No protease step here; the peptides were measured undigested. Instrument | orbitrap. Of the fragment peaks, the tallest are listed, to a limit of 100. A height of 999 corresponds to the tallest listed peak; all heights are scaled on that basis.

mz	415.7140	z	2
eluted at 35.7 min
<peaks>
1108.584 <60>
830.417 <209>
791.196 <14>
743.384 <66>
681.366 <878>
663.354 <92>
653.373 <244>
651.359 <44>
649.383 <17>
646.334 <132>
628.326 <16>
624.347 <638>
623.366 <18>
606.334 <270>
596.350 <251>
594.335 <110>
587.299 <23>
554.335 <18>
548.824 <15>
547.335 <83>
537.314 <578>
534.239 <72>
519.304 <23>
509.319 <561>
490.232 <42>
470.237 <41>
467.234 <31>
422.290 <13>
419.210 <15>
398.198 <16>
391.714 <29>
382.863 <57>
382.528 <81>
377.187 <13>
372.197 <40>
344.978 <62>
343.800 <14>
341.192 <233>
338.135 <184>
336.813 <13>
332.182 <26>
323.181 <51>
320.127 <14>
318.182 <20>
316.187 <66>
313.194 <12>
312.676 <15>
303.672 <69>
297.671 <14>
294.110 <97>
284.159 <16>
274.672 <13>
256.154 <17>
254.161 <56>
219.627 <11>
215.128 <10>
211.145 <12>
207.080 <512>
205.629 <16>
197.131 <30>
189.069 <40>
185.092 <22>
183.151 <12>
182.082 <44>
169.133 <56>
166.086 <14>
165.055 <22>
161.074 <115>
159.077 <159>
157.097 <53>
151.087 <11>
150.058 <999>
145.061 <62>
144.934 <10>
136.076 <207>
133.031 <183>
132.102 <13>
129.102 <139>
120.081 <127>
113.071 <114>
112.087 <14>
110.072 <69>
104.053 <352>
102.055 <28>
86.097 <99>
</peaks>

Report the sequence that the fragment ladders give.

Taking the precursor at m/z 415.7140 with its charge of 2+, we get a neutral mass of 829.413 Da.

y ladder as read from the C-terminus, with water plus a proton (19.018) as the base:
y1 150.058: +131.040 = M
y2 207.080: +57.022 = G
y3 294.110: +87.030 = S
y5 490.232: +196.122 = possibly P + V (order not shown)
y6 646.334: +156.102 = R
y7 743.384: +97.050 = P
Last y ion to MH+: 87.04 = S

b series from the N-terminal end, starting value H+ (1.007):
b2 185.092: +184.085 = possibly P + S (order not shown)
b3 341.192: +156.100 = R
b5 537.314: +196.122 = possibly P + V (order not shown)
b6 624.347: +87.033 = S
b7 681.366: +57.019 = G
The gap from the last b ion to the whole peptide (MH+, less water) is 131.04, which corresponds to M

So far the sequence reads SPR<gap 196.122>SGM, with masses in place of the unread parts.

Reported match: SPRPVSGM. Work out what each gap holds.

The gap of 196.122 is PV, calculated 196.121.
Total: 829.412 Da calculated, 829.413 Da from the precursor.

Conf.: near certain
Explained peaks:
y_1: 150.058
b_7: 681.366
b_6: 624.347
b_5: 537.314
a_5: 509.319
y_2: 207.080
immonium M: 104.053
b_6-H2O: 606.334
a_6: 596.350
a_7: 653.373
b_3: 341.192
precursor: 830.417
y_6: 646.334
internal PRPVSG: 594.335
y_3: 294.110
b_7-H2O: 663.354
b_6-H2O++: 303.672
y_7: 743.384
internal SG: 145.061
internal PR: 254.161
a_2: 157.097
b_3-H2O: 323.181
y_5: 490.232
y_7++: 372.197
y_2-H2O: 189.069
b_7-H2O++: 332.182
b_5-H2O: 519.304
b_2: 185.092
internal PVS: 284.159
y_6-H2O: 628.326
b_6++: 312.676
immonium R-NH3: 112.087
b_4++: 219.627